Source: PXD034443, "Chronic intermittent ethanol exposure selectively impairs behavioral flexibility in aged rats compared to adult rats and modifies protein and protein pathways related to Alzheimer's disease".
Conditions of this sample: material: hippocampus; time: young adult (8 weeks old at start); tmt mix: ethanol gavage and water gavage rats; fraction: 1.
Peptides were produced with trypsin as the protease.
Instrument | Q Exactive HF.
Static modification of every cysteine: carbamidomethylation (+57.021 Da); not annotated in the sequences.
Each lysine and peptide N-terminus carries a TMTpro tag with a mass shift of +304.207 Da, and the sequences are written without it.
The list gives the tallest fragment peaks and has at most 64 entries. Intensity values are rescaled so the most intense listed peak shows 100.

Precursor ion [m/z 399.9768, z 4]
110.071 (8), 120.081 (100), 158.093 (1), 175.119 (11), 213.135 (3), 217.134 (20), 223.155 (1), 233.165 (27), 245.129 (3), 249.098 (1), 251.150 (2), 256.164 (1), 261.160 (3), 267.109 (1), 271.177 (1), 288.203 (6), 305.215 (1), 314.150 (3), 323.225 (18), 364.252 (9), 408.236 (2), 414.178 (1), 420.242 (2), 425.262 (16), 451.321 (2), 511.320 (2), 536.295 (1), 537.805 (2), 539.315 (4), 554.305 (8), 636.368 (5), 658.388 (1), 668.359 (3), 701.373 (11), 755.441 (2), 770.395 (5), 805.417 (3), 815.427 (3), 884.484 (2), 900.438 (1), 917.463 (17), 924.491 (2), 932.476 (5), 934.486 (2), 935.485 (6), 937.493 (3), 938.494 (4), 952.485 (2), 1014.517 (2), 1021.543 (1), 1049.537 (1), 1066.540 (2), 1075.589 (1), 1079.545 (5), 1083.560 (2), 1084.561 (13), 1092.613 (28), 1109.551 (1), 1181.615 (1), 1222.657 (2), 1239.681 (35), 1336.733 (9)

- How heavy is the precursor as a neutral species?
  Neutral mass: 1595.878 Da; formula: (m/z − 1.00728) × 4.

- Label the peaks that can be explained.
  175.119 y1, 288.203 y2, 425.262 y3, 213.135 y3²⁺, 554.305 y4, 701.373 y5, 158.093 y1-NH3, 271.177 y2-NH3, 408.236 y3-NH3, 536.295 y4-H2O, 770.395 y6-H2O, 917.463 y7-H2O, 1014.517 y8-H2O, 217.134 internal-PF-CO, 223.155 internal-HI-CO, 245.129 internal-PF, 249.098 internal-EH-H2O, 251.150 internal-HI, 267.109 internal-EH, 414.178 internal-FEH, 110.071 immonium H, 120.081 immonium F, 305.215 intact tag

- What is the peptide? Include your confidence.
  FLPFSFEHIR - secure, 99%

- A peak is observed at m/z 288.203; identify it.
  Identity of m/z 288.203: y2 - the last 2 residues (IR), charge 1+.

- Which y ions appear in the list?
  y1, y2, y3, y4 and y5.